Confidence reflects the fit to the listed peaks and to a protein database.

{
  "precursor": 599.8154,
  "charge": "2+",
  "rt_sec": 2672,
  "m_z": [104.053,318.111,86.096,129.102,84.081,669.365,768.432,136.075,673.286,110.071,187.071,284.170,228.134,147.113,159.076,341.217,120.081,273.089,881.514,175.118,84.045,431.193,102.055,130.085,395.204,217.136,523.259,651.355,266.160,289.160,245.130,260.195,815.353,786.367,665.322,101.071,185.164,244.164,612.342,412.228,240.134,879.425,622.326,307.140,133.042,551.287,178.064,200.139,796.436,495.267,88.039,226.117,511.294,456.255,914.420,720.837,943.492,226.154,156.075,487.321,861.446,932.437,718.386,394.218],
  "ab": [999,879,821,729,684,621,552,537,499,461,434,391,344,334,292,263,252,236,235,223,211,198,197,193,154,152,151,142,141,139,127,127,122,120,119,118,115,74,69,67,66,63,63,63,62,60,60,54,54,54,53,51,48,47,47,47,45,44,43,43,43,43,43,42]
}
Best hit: DAMLVGTVQHK
Probability correct: 0.99
Close rivals: -
Intensity explained: 69%; Bond coverage: 9 of 10; Precursor neutral mass: 1197.616 Da; Residues the ladder does not order: D1-A2
Annotation:
- immonium Q-NH3, 84.045
- immonium K-NH3, 84.081
- immonium L/I, 86.096
- a1, 88.039
- immonium Q, 101.071
- immonium M, 104.053
- immonium H, 110.071
- y1-H2O, 129.102
- y1-NH3, 130.085
- y1, 147.113
- a2, 159.076
- b2, 187.071
- int VQ-CO, 200.139
- int ML-CO, 217.136
- int VQ, 228.134
- int ML, 245.130
- y2-H2O, 266.160
- y2, 284.170
- b3, 318.111
- y3-H2O, 394.218
- y3-NH3, 395.204
- y3, 412.228
- b4, 431.193
- y4, 511.294
- y5, 612.342
- y6-H2O, 651.355
- y6, 669.365
- y7, 768.432
- y8, 881.514

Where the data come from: Organism: Mytilus edulis. The sample: material: digestive gland mitochondria; extract: phosphoprotein enrichment; treatment: normoxic control. For digestion, trypsin was used. Instrument | Q Exactive.